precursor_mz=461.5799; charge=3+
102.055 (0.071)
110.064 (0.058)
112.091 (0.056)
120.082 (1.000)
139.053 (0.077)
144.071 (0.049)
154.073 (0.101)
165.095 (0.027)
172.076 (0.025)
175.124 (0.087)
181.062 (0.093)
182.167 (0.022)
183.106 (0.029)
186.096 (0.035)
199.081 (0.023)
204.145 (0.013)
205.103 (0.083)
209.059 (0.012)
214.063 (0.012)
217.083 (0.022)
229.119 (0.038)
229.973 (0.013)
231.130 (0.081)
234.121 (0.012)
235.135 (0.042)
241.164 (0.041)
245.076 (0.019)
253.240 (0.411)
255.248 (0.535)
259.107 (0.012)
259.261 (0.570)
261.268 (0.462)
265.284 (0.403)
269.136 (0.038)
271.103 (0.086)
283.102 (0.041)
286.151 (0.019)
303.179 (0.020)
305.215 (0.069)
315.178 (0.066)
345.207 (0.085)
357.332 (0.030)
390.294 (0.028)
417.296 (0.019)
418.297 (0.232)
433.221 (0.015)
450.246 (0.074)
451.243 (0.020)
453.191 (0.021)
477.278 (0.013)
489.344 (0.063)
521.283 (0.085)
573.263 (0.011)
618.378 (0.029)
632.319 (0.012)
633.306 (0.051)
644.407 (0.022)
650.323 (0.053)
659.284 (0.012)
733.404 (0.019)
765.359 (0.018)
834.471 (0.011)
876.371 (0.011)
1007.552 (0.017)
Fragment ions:
102.055 imm(E)
120.082 imm(F)
286.151 y2-17
303.179 y2
305.215 cleaved tag
418.297 b1
433.221 y3-17
450.246 y3
489.344 b2
521.283 y4
618.378 b3
632.319 y5-18
633.306 y5-17
650.323 y5
733.404 b4
765.359 y6
876.371 y7-18
Ranking: {"[TMTpro]-LAEDEAFQR": "99%"}
Mods: a TMTpro tag on the N-terminus | Formula: C54[13C]7H96N14[15N]2O20 | Explained intensity: 32% | Bond coverage: 7 of 8 | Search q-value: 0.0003 | Observed mass: 1381.718 Da

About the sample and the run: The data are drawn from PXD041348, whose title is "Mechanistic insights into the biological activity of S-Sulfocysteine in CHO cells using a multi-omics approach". In terms of species, the sample is from Cricetulus griseus. Cell pellets lysed in RIPA, reduced/alkylated, on-bead trypsin digestion (KingFisher), TMTpro 16plex labeling, mixed, high-pH reversed-phase fractionation; nanoLC on Aurora C18 column with timsTOF Pro in DDA-PASEF positive mode. The sample: run type: fraction series; strain: CHO-K1 GS; material: cells; extract: tryptic peptides, high pH reversed-phase fraction; fraction: fraction 1. Proteins were cut into peptides with trypsin. MS used: timsTOF Pro.